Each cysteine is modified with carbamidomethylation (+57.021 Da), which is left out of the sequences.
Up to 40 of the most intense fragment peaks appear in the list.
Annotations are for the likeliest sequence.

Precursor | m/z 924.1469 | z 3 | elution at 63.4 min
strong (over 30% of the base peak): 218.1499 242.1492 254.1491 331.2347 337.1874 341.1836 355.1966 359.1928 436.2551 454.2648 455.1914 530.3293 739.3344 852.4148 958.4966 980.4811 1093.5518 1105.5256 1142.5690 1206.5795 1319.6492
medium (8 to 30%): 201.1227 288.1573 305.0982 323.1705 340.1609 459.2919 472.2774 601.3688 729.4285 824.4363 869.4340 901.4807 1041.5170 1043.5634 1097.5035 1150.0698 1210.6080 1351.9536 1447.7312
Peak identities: 218.1499 = y2+, 331.2347 = y3+, 459.2919 = y4+, 530.3293 = y5+, 601.3688 = y6+, 729.4285 = y7+, 901.4807 = y9+, 958.4966 = y10+, 1105.5256 = y11+, 1206.5795 = y12+, 1319.6492 = y13+, 1447.7312 = y14+, 980.4811 = y20++, 1150.0698 = y25++, 359.1928 = b4+, 472.2774 = b5+, 1210.6080 = b15+, 201.1227 = y2-NH3+, 254.1491 = b3-H2O+, 341.1836 = b4-H2O+, 454.2648 = b5-H2O+, 242.1492 = internal LQ, 288.1573 = internal TVS, 340.1609 = internal PGGGA, 355.1966 = internal SLPG, 455.1914 = internal PGGGAD
Proposed peptides:
  ATVSLPGGGADGGGLLQITM[+15.9949]GGDQAAQLAK, firm
Mods: oxidation on M20
Precursor mass error: +8.0 ppm
Intensity explained: 69%
Bonds covered: 16 of 29
Source protein: Metallo-beta-lactamase domain-containing protein (SMACR_00316, A0A8S9A562)
Protein positions: 207-236
Protein's organism: Sordaria macrospora
Precursor neutral mass: 2769.419 Da
Order not fixed by the main ion series: A1-S4, P6-A10, D11-L15, G22-D23, A29-K30

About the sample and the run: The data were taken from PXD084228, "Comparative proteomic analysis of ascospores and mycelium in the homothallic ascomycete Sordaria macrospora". Organism(s): Sordaria macrospora. Experimental condition: genotype: wild type; medium: SWG medium. For digestion, trypsin was used. Mass spectrometer Q Exactive HF, fragmentation HCD.